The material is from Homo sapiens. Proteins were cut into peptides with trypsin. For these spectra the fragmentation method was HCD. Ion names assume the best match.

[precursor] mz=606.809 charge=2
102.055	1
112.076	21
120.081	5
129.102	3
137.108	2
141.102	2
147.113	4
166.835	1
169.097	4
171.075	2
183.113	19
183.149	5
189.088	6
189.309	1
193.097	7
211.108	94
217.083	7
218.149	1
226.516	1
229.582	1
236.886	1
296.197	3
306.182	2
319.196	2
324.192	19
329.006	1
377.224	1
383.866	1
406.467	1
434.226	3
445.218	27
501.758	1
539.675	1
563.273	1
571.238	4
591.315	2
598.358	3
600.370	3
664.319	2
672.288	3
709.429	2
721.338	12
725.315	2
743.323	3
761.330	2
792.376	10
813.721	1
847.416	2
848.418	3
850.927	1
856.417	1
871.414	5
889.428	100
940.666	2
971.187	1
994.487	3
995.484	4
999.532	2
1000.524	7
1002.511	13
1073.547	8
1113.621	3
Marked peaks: imm. E at 102.055; a1 at 112.076; y1-H2O at 129.102; int. PA-CO at 141.102; y1 at 147.113; int. PA at 169.097; a2 at 183.113; int. DT-CO at 189.088; b2-H2O at 193.097; b2 at 211.108; int. DT at 217.083; y2 at 218.149; a3 at 296.197; b3-H2O at 306.182; y3 at 319.196; b3 at 324.192; y4 at 434.226; y9++ at 445.218; y10++ at 501.758; y5 at 563.273; int. PAGTED at 571.238; y6 at 664.319; y7 at 721.338; y8 at 792.376; y9-H2O at 871.414; y9 at 889.428; y10 at 1002.511; y11 at 1073.547
Best match: [Acetyl]-PALPAGTEDTAK - secure
Modified residues: acetylation on the N-terminus | Elemental formula: C52H85N13O20 | Cleavages seen: 11 of 11 | Protein match: Gelsolin (GSN, P06396) | Location: 278-289 | Protein's organism: Homo sapiens | Order not fixed by the main ion series: none